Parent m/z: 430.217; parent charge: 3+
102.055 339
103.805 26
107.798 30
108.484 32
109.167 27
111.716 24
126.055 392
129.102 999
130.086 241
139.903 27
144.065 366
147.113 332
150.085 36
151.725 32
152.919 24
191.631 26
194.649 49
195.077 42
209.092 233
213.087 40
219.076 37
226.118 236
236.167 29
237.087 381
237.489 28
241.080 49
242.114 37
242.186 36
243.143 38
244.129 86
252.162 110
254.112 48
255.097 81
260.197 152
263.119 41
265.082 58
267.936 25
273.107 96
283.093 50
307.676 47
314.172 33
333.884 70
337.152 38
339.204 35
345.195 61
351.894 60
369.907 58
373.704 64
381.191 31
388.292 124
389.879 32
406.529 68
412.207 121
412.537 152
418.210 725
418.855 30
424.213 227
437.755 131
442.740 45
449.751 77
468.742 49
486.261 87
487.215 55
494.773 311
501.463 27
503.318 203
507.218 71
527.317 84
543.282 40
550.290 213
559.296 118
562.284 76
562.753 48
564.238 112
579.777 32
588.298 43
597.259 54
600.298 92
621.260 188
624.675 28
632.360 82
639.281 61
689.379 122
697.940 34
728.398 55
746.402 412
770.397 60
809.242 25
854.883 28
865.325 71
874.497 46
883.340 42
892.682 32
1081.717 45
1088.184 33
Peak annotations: y1 (147.113) | y2 (260.197) | y3 (388.292) | y3²⁺ (194.649) | y4 (503.318) | y4²⁺ (252.162) | y5 (632.360) | y6 (689.379) | y6²⁺ (345.195) | y7 (746.402) | y7²⁺ (373.704) | y8 (874.497) | y8²⁺ (437.755) | y9²⁺ (494.773) | y10²⁺ (559.296) | y1-H2O (129.102) | y1-NH3 (130.086) | y2-H2O (242.186) | y5-H2O²⁺ (307.676) | y7-H2O (728.398) | y9-NH3²⁺ (486.261) | y10-H2O²⁺ (550.290) | b2-H2O (283.093) | b4-H2O²⁺ (263.119) | b8-H2O (883.340) | a1 (144.065) | a2 (273.107) | precursor-H2O³⁺ (424.213) | internal KGG (243.143) | Imm-E (102.055)
Proposed peptide: (+42.01)-EENKGGEDKLK
Confidence: 0.99
Formula: C53H89N15O22
Calculated monoisotopic mass: 1287.6307 Da
Share of listed intensity explained: 51%
Source protein: 14-3-3 protein epsilon (YWHAE, P62258)
Organism: Homo sapiens
Observed mass: 1287.629 Da

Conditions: The sample was taken from Homo sapiens. Digestion of the proteins employed trypsin. Peptide fragmentation: HCD.